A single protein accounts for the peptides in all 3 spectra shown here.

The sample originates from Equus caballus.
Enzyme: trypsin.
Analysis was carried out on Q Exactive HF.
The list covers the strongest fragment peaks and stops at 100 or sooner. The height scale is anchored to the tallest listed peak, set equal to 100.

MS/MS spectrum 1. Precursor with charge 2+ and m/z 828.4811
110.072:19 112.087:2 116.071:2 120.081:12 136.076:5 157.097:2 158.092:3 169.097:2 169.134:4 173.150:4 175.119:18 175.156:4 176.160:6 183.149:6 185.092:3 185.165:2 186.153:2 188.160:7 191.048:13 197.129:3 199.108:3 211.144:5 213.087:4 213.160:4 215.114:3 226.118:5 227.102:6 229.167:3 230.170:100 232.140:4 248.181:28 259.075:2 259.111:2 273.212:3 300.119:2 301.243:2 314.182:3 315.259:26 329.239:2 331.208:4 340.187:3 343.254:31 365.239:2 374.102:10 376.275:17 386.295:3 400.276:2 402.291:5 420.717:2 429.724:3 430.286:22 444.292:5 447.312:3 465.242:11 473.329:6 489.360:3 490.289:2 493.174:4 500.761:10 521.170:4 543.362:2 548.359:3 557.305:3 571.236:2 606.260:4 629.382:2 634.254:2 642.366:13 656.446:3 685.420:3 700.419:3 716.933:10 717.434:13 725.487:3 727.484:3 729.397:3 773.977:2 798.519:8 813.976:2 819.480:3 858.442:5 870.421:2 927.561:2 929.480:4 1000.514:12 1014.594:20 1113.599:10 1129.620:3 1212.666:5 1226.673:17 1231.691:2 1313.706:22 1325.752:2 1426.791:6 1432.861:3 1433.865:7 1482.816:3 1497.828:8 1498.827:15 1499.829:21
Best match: [TMT6plex]-ISPDSEAALVLVGR
How sure: 0.99
Assignments: y(1) 175.119, y(2) 232.140, y(3) 331.208, y(4) 444.292, y(5) 543.362, y(6) 656.446, y(7) 727.484, y(8) 798.519, y(9) 927.561, y(10) 1014.594, y(11) 1129.620, y(12) 1226.673, y(13) 1313.706, b(1) 343.254, b(2) 430.286, b(4) 642.366, b(5) 729.397, b(6) 858.442, b(7) 929.480, b(8) 1000.514, b(9) 1113.599, b(10) 1212.666, b(11) 1325.752, y(1)-NH3 158.092, y(2)-NH3 215.114, y(3)-NH3 314.182, a(1) 315.259, a(2) 402.291, parent-H2O²⁺ 819.480, int SPD 300.119, int PDSEAA 571.236, R-NH3 immonium 112.087, tag ion 230.170

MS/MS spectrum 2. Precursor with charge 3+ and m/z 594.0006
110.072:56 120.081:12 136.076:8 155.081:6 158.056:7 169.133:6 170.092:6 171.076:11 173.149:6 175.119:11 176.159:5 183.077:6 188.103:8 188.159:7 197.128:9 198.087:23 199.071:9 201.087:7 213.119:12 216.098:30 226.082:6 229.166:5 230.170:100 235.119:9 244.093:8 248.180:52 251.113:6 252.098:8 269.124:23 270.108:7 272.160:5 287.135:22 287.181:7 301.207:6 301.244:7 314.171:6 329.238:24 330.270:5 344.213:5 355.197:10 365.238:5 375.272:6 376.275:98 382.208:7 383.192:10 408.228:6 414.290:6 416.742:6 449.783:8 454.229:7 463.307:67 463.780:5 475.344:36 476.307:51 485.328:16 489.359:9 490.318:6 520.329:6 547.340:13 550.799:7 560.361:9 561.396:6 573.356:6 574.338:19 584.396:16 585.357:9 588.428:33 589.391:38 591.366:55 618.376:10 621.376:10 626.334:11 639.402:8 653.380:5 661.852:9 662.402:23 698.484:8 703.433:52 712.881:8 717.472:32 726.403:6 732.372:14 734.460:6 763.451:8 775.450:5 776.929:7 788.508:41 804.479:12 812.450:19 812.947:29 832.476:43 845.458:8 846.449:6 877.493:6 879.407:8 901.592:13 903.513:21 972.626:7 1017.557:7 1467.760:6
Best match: [TMT6plex]-VFLNEANTAQSK[TMT6plex]
How sure: 0.99
Assignments: y(1) 376.275, y(2) 463.307, y(3) 591.366, y(4) 662.402, y(5) 763.451, y(6) 877.493, b(1) 329.238, b(2) 476.307, b(3) 589.391, b(4) 703.433, b(5) 832.476, b(6) 903.513, b(7) 1017.557, y(3)-H2O 573.356, y(3)-NH3 574.338, y(3)-H2O²⁺ 287.181, a(1) 301.244, a(3) 561.396, a(5) 804.479, int ANT-H2O 269.124, int ANT 287.135, F immonium 120.081, tag ion 230.170

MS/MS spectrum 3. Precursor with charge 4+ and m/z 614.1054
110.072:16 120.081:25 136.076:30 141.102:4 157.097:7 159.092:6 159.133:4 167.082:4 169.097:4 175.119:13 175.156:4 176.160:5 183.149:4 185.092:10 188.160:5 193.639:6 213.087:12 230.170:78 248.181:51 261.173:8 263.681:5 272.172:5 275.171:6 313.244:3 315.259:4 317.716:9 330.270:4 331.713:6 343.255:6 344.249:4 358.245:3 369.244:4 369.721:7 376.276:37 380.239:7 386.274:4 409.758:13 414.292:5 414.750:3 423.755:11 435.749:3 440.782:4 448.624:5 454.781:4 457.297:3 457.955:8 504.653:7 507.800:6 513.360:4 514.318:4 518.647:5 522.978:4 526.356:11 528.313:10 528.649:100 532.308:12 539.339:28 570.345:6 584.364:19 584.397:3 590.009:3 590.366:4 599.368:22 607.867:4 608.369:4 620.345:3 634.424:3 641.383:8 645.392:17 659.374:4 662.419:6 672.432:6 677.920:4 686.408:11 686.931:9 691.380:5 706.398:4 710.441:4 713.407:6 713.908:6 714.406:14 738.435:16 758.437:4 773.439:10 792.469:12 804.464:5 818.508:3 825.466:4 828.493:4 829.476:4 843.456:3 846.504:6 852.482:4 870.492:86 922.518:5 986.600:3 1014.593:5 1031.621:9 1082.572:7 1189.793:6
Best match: [TMT6plex]-RYLPSPAK[TMT6plex]PDPSFYK[TMT6plex]
How sure: 0.99
Assignments: y(1) 376.276, y(2) 539.339, y(3) 686.408, y(4) 773.439, y(5) 870.492, y(5)²⁺ 435.749, y(7) 1082.572, y(10)²⁺ 804.464, b(1) 386.274, b(1)²⁺ 193.639, b(2)²⁺ 275.171, b(3) 662.419, b(3)²⁺ 331.713, b(4)²⁺ 380.239, b(5) 846.504, b(5)²⁺ 423.755, b(7) 1014.593, b(7)²⁺ 507.800, b(8)³⁺ 457.955, b(10)²⁺ 792.469, b(10)³⁺ 528.649, b(12)³⁺ 590.009, y(5)-H2O 852.482, b(2)-NH3 532.308, b(3)-NH3 645.392, b(5)-H2O 828.493, b(5)-NH3 829.476, b(5)-H2O²⁺ 414.750, b(8)-NH3²⁺ 677.920, a(3) 634.424, a(5) 818.508, a(7) 986.600, int PA-CO 141.102, int PS-CO 157.097, int PS-H2O 167.082, int PA 169.097, int PS 185.092, int PD 213.087, int PAK[TMT6plex] 526.356, int K[TMT6plex]PD 570.345, int AK[TMT6plex]PD 641.383, int PSPAK[TMT6plex] 710.441, int PAK[TMT6plex]PD 738.435, F immonium 120.081, Y immonium 136.076, tag ion 230.170

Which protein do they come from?
Anion exchange protein (SLC4A1, Q2Z1P9).

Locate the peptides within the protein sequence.
ISPDSEAALVLVGR (236-249), VFLNEANTAQSK (310-321), RYLPSPAKPDPSFYK (363-377).

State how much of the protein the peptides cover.
4%, that is 41 of 934 residues.